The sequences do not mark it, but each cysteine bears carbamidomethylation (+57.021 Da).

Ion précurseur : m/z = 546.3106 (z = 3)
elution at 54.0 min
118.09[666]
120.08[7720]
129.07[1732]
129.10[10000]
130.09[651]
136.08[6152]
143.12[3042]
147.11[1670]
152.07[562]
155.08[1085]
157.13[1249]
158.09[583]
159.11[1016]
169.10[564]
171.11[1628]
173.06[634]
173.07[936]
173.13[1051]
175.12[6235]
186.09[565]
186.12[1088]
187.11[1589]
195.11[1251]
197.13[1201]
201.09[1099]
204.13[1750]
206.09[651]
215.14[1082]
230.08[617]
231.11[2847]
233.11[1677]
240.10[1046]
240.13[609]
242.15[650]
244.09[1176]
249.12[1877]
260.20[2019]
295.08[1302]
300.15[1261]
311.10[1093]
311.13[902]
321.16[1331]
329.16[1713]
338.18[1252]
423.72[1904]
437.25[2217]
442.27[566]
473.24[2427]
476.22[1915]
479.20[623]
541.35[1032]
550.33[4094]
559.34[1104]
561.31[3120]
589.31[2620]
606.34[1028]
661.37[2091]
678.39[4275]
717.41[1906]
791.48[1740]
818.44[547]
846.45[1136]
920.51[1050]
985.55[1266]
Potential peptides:
#1 GDRFIKEIQLVYR	99%
Elemental formula: C75H121N21O20 | Calculated monoisotopic mass: 1635.9097 Da | Precursor error: +0.2 ppm | Matched intensity: 47% | Backbone bonds with an ion: 11 of 12 | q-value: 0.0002 | Neutral mass: 1635.910 Da | Order taken from the database: G1-D2
Peak assignments: 120.08 imm. F; 136.08 imm. Y; 158.09 y1-17; 173.06 b2; 175.12 y1; 242.15 int(IQ); 321.16 y2-17; 329.16 b3; 338.18 y2; 423.72 b7^2+; 437.25 y3; 476.22 b4; 550.33 y4; 561.31 a5; 589.31 b5; 661.37 y5-17; 678.39 y5; 717.41 b6; 791.48 y6; 846.45 b7; 920.51 y7

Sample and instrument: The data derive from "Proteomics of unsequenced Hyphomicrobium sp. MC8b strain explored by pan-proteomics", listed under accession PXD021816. Sample organism: Hyphomicrobium sp. MC8b. Sample conditions: strain: MC8b; material: cells; medium: mineral minimal medium; time: exponential phase; genome: PRJEB40967. Enzyme used for proteolysis: trypsin. MS used: Q Exactive HF.